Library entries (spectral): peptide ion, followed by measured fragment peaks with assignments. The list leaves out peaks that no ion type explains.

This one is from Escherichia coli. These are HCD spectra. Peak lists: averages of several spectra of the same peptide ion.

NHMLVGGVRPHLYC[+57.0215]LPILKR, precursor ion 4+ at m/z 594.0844
175.1189 17 y1
217.1367 8 int ML-CO
224.1141 3 a2
235.0825 16 b2-NH3
245.1316 5 int ML
252.1079 29 b2
303.2134 3 y2
313.7206 20 y5 2+
366.1221 3 b3-NH3
383.1492 13 b3
400.2156 3 b11 3+
416.2977 14 y3
437.9079 4 b12 3+
492.2623 4 b13 3+
496.2334 7 b4
529.3815 12 y4
545.6059 7 b14 3+
591.3030 6 b11-NH3 2+
599.8166 26 b11 2+
609.4081 4 y5-NH3
626.4344 100 y5
647.8463 3 b12-NH3 2+
656.3587 12 b12 2+
729.3789 3 b13-NH3 2+
737.8897 8 b13 2+
739.5176 11 y6
817.9056 7 b14 2+
890.0142 12 y15 2+
899.5515 14 y7
939.5489 9 y16 2+
1062.6115 5 y8
Est. probability: 0.99